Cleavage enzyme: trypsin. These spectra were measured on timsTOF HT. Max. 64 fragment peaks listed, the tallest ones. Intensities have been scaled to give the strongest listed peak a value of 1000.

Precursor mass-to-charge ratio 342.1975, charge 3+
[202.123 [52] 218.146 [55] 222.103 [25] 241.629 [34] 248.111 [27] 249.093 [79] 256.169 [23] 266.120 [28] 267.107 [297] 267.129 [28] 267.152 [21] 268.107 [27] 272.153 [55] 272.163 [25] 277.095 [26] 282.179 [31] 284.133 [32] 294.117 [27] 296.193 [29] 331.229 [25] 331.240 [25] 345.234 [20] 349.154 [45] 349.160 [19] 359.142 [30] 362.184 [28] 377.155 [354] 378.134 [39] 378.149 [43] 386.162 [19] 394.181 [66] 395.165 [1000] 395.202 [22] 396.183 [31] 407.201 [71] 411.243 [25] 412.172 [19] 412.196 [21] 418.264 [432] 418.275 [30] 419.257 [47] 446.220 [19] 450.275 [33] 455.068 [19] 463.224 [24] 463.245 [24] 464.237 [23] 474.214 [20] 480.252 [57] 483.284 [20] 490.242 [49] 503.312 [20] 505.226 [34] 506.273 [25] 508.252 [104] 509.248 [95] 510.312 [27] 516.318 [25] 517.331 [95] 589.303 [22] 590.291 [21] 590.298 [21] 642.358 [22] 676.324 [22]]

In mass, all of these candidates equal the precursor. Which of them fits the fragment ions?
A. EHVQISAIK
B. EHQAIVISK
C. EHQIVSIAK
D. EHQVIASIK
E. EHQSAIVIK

C

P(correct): 99%
Peak identities: 218.146 (y2) | 249.093 (b2-H2O) | 267.107 (b2) | 331.229 (y3) | 377.155 (b3-H2O) | 378.134 (b3-NH3) | 395.165 (b3) | 418.264 (y4) | 480.252 (a4) | 490.242 (b4-H2O) | 508.252 (b4) | 517.331 (y5) | 589.303 (b5-H2O) | 590.291 (b5-NH3) | 676.324 (b6-H2O)